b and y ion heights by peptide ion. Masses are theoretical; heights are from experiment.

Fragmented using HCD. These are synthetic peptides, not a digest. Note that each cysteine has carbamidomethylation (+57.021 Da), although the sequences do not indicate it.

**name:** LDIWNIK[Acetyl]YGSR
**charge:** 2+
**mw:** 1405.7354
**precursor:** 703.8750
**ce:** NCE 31
m/z | Abund | Annotation
175.119 | 4 | y(1)
229.118 | 22 | b(2)
262.151 | 4 | y(2)
319.172 | 19 | y(3)
342.202 | 15 | b(3)
383.216 | 2 | y(6)++
482.236 | 34 | y(4)
528.282 | 10 | b(4)
533.277 | 6 | y(8)++
589.819 | 2 | y(9)++
642.325 | 10 | b(5)
652.341 | 77 | y(5)
755.409 | 4 | b(6)
765.425 | 43 | y(6)
879.468 | 100 | y(7)
925.514 | 2 | b(7)
1065.548 | 80 | y(8)
1178.632 | 12 | y(9)
1293.659 | 8 | y(10)

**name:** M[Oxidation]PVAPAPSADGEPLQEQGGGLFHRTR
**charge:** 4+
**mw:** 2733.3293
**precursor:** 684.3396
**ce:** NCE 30
m/z | Abund | Annotation
175.119 | 4 | y(1)
245.095 | 3 | b(2)
344.164 | 5 | b(3)
415.201 | 12 | b(4)
500.775 | 3 | y(9)++
532.618 | 30 | y(14)+++
564.805 | 6 | y(10)++
583.291 | 31 | b(6)
629.326 | 12 | y(11)++
680.344 | 2 | b(7)
693.355 | 24 | y(12)++
718.023 | 5 | y(20)+++
749.897 | 13 | y(13)++
767.376 | 5 | b(8)
798.424 | 100 | y(14)++
820.397 | 3 | b(24)+++
838.413 | 4 | b(9)
862.945 | 4 | y(15)++
891.456 | 18 | y(16)++
948.969 | 15 | y(17)++
984.488 | 6 | y(18)++
1010.461 | 4 | b(11)
1028.004 | 6 | y(19)++
1076.530 | 1 | y(20)++
1139.504 | 4 | b(12)

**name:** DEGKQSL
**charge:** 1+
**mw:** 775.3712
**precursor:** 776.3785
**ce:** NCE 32
m/z | Abund | Annotation
132.102 | 8 | y(1)
245.077 | 18 | b(2)
302.098 | 17 | b(3)
347.193 | 12 | y(3)
430.193 | 27 | b(4)
475.287 | 16 | y(4)
532.309 | 27 | y(5)
558.252 | 100 | b(5)
645.284 | 28 | b(6)
661.352 | 17 | y(6)

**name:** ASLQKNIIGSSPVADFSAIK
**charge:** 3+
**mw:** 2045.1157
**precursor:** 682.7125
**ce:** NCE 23
m/z | Abund | Annotation
147.113 | 3 | y(1)
159.076 | 2 | b(2)
378.224 | 9 | b(7)++
400.219 | 6 | b(4)
434.766 | 7 | b(8)++
463.277 | 6 | b(9)++
474.263 | 91 | y(9)++
506.793 | 7 | b(10)++
517.779 | 18 | y(10)++
528.314 | 3 | b(5)
550.309 | 8 | b(11)++
561.295 | 2 | y(11)++
565.334 | 4 | y(5)
642.357 | 4 | b(6)
646.348 | 4 | y(13)++
648.370 | 3 | b(13)++
680.361 | 7 | y(6)
751.398 | 20 | y(7)
755.441 | 31 | b(7)
823.959 | 3 | y(16)++
850.467 | 11 | y(8)
868.525 | 17 | b(8)
887.989 | 3 | y(17)++
925.547 | 7 | b(9)
944.531 | 2 | y(18)++
947.520 | 100 | y(9)
1012.579 | 6 | b(10)
1034.552 | 7 | y(10)
1099.611 | 18 | b(11)
1121.584 | 3 | y(11)
1178.605 | 22 | y(12)

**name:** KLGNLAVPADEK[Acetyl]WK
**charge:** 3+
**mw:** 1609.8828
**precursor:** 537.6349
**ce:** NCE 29
m/z | Abund | Annotation
147.113 | 1 | y(1)
299.190 | 8 | b(6)++
333.192 | 3 | y(2)
413.251 | 2 | b(4)
458.232 | 100 | y(7)++
503.298 | 5 | y(3)
507.766 | 3 | y(8)++
526.335 | 19 | b(5)
597.372 | 46 | b(6)
632.340 | 4 | y(4)
696.440 | 31 | b(7)
747.367 | 15 | y(5)
818.404 | 18 | y(6)
915.457 | 66 | y(7)
1014.525 | 2 | y(8)